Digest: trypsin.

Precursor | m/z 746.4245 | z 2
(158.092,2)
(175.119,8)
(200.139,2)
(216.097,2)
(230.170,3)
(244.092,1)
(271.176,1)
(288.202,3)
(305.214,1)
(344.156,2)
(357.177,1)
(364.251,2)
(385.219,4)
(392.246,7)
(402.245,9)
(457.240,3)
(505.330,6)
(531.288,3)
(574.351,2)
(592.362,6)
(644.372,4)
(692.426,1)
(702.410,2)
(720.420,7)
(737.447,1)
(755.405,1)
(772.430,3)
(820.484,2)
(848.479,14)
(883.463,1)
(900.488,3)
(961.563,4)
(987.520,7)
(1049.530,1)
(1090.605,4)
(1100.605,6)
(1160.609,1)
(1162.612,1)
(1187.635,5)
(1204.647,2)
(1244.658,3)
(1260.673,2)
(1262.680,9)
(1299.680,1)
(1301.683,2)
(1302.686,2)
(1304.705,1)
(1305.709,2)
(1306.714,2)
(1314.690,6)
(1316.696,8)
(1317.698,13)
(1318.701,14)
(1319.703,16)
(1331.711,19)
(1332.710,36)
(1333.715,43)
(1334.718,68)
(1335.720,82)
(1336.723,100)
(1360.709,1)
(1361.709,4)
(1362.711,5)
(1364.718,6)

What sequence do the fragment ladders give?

With a charge of 2+, the precursor at m/z 746.4245 amounts to 1490.834 Da as a neutral molecule.

y series, reading in from the C-terminus, initial value water plus a proton (19.018):
y1 175.119: +156.101 = R
y2 288.202: +113.083 = L/I
y3 402.245: +114.043 = N
y4 531.288: +129.043 = E
y5 644.372: +113.084 = L/I
y6 772.430: +128.058 = Q
y7 900.488: +128.058 = Q
y8 987.520: +87.032 = S
y9 1100.605: +113.085 = L/I
Last y ion to MH+: 391.24 = S with the terminal +304.21

b ions in order from the N-terminus, measured from a proton (1.007):
b1 392.246: +391.239 = S with the terminal +304.21
b2 505.330: +113.084 = L/I
b3 592.362: +87.032 = S
b4 720.420: +128.058 = Q
b5 848.479: +128.059 = Q
b6 961.563: +113.084 = L/I
b7 1090.605: +129.042 = E
b8 1204.647: +114.042 = N
Gap from the last b ion to MH+ - H2O: 269.18 = a gap that fits L/I + R (order open)

For the matched peptide, [TMTpro]-SLSQQIENIR, the calculated mass is 1490.838 Da. These steps cannot tell L from I.

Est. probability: 0.99
Marked peaks: b_5 848.48, y_3 402.25, y_1 175.12, b_4 720.42, y_8 987.52, b_1 392.25, y_9 1100.61, b_2 505.33, b_3 592.36, y_3-NH3 385.22, b_7 1090.61, b_6 961.56, y_5 644.37, y_6 772.43, y_7 900.49, y_2 288.20, y_4 531.29, a_5 820.48, b_8 1204.65, b_3-H2O 574.35, b_4-H2O 702.41, a_1 364.25, y_1-NH3 158.09, y_2-NH3 271.18, cleaved tag 305.21, y_6-NH3 755.41, a_4 692.43, y_7-NH3 883.46